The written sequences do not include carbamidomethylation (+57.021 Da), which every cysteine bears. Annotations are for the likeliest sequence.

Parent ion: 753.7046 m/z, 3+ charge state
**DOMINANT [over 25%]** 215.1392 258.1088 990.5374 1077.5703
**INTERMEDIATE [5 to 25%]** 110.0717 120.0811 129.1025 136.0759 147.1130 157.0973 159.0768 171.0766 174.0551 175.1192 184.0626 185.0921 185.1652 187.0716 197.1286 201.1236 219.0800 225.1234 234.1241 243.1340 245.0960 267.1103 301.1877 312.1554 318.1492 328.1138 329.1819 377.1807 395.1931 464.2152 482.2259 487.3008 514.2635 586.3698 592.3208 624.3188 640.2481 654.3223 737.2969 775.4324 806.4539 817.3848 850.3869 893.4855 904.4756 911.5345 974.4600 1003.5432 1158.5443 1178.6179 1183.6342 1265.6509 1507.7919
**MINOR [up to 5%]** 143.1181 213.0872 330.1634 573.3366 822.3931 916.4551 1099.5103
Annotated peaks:
110.0717,imm H
129.1025,y1-H2O
136.0759,imm Y
147.1130,y1
159.0768,a2
187.0716,b2
258.1088,b3
514.2635,y4
974.4600,y8
1158.5443,y10
Best candidate: GEAVSMVVTLNPSPEYAHETK (0.90)
Elemental formula: C98H155N25O34S
Mass error: +1.4 ppm
Matched intensity: 19%
Bonds covered: 6 of 20
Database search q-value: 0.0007
Stretches of unproven order: G1-E2, V4-N11, P12-S13, P14-A17, H18-T20

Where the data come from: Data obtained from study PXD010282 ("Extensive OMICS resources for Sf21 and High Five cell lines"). Species listed for the study: Spodoptera frugiperda and Trichoplusia ni. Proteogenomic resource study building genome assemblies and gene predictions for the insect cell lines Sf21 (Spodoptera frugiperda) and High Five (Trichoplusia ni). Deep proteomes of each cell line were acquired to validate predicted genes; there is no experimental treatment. Experimental condition: strain: Sf21; material: cells; extract: tryptic peptides, high pH reversed-phase prefractionated; method: MaxQuant Andromeda peak list, HCD FTMS. Digestion enzyme: trypsin. Fragment peaks have been charge-reduced to 1+ wherever their charge could be determined.